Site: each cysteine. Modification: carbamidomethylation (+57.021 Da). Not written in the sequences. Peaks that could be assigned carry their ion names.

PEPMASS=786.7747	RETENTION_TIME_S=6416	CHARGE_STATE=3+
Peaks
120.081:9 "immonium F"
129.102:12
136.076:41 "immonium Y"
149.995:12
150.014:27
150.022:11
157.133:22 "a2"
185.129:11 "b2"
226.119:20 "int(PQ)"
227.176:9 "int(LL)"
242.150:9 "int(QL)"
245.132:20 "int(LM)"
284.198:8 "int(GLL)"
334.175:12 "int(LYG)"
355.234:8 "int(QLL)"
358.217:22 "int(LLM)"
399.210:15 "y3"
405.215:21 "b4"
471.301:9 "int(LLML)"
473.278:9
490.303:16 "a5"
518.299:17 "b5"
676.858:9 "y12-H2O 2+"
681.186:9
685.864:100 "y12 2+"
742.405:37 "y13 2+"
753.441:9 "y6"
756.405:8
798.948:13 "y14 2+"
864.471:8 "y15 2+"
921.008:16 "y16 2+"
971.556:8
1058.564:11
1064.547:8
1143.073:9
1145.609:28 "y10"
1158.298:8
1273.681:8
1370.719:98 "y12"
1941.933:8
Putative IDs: {"ALYGLLMLLPQSSAFQLLSHR": "very strong, 99%"}
Mods: none | Protein match: Protein VAC14 homolog (VAC14, Q08AM6) | Protein positions: 696-716 | Measured neutral mass: 2357.302 Da | Residues the ladder does not order: A1-L2, Y3-G4, P10-Q11, S12-F15, Q16-L18, S19-R21

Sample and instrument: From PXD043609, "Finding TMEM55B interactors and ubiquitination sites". Species of origin: Homo sapiens. Sample details: strain: U2OS; material: cells; genotype: overexpression of TMEM55B-GFP; extract: GFP immunoprecipitation, gel bands. Enzymatic digestion was performed using trypsin. MS/MS on Orbitrap Fusion Lumos, fragmentation by HCD.